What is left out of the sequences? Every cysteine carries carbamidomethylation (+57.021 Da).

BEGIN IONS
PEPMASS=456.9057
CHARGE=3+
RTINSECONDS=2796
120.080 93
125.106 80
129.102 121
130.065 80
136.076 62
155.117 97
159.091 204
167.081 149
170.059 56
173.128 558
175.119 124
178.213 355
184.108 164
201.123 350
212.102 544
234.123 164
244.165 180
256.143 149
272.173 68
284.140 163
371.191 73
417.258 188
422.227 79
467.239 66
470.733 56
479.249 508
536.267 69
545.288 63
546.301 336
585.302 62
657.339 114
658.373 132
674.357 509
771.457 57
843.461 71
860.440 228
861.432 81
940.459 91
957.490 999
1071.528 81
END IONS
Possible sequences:
  LSPNPWQEK(+114.04)R | 0.99
Modifications: a diglycine remnant of ubiquitin on K9 | Calculated mass: 1367.6946 Da | Mass error: +0.5 ppm | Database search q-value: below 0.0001 | Neutral mass: 1367.695 Da
Annotated peaks: y1 (175.12), y2 (417.26), y3 (546.30), y4 (674.36), y5 (860.44), y6 (957.49), y6^2 (479.25), y7 (1071.53), y7^2 (536.27), b2 (201.12), y4-NH3 (657.34), y6-NH3 (940.46), y6-NH3^2 (470.73), a2 (173.13), int. PN-CO (184.11), int. PN (212.10), int. PW-CO (256.14), int. PW (284.14), Imm-W (159.09)

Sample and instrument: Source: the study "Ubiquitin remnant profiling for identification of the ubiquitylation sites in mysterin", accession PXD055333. The sample derives from Homo sapiens. Sample details: strain: HEK293T; material: cells; genotype: mysterin ATPase mutant (K2426A/K2775A) overexpression; extract: K-ε-GG ubiquitin remnant peptide enrichment. Protein digestion was performed with trypsin. Fragmentation: HCD; instrument: Orbitrap Fusion Lumos.